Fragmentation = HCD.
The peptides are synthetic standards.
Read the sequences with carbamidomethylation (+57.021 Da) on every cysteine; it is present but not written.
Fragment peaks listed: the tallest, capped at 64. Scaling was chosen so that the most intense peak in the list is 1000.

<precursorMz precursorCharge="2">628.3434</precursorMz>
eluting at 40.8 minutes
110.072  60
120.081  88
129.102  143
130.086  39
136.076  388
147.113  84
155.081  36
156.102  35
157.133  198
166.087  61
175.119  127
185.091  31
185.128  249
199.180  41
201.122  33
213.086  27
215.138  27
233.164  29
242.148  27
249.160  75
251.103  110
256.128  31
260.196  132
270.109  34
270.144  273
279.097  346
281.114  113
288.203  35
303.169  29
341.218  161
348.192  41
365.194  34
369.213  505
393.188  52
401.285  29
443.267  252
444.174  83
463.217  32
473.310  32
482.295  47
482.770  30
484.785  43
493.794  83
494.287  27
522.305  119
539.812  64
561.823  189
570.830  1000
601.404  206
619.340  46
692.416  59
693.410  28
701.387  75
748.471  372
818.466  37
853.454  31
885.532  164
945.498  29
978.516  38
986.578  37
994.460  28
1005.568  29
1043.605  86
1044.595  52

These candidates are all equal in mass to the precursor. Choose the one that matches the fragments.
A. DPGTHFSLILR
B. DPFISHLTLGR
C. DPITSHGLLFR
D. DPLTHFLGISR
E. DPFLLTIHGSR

Candidate A.

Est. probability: 0.99
Peak assignments: immonium H = 110.072; immonium F = 120.081; int(PG) = 155.081; y1 = 175.119; a2 = 185.091; int(SL) = 201.122; b2 = 213.086; int(PGT) = 256.128; b3 = 270.109; y2 = 288.203; int(FSL) = 348.192; int(PGTH) = 393.188; y3 = 401.285; y7 2+ = 443.267; y8-H2O 2+ = 484.785; y8 2+ = 493.794; y9 2+ = 522.305; y10-H2O 2+ = 561.823; y10 2+ = 570.830; y5 = 601.404; prec-H2O 2+ = 619.340; y6 = 748.471; y7 = 885.532; y8 = 986.578; y9 = 1043.605